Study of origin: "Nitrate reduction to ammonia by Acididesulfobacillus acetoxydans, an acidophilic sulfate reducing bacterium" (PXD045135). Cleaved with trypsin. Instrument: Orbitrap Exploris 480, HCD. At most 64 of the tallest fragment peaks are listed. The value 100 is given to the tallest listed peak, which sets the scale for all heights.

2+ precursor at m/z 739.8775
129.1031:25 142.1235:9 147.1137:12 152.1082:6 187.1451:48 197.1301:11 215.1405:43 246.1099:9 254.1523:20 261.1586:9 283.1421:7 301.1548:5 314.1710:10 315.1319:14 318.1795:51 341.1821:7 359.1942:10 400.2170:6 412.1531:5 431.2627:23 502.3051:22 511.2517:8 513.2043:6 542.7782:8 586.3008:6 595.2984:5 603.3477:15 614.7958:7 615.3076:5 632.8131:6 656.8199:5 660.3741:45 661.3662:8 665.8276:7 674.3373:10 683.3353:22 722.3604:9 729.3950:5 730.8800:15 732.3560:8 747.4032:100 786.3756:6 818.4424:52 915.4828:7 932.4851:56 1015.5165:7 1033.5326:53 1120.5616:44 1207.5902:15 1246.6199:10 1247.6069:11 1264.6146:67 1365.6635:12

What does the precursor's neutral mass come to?
Take the m/z, subtract 1.00728, multiply what remains by 2, and you get 1477.740 Da.

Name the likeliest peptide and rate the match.
1) LTGSSTNASGTALGNK, 99%

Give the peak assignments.
147.1137 is y(1) +K, 261.1586 is y(2) +N, 318.1795 is y(3) +G, 431.2627 is y(4) +L, 502.3051 is y(5) +A, 603.3477 is y(6) +T, 660.3741 is y(7) +G, 747.4032 is y(8) +S, 818.4424 is y(9) +A, 932.4851 is y(10) +N, 1033.5326 is y(11) +T, 1120.5616 is y(12) +S, 1207.5902 is y(13) +S, 1264.6146 is y(14) +G, 632.8131 is y(14)++, 1365.6635 is y(15) +T, 683.3353 is y(15)++, 215.1405 is b(2) +LT, 359.1942 is b(4) +GS, 732.3560 is b(8), 129.1031 is y(1)-H2O, 301.1548 is y(3)-NH3, 729.3950 is y(8)-H2O, 1015.5165 is y(11)-H2O, 595.2984 is y(13)-H2O++, 1246.6199 is y(14)-H2O, 1247.6069 is y(14)-NH3, 674.3373 is y(15)-H2O++, 197.1301 is b(2)-H2O, 254.1523 is b(3)-H2O, 341.1821 is b(4)-H2O, 187.1451 is a(2), 730.8800 is p-H2O++, 246.1099 is internal TGS

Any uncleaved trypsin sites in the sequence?
None were missed.

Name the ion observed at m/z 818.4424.
The ion at m/z 818.4424 is y(9), corresponding to the last 9 residues (ASGTALGNK), charge 1+.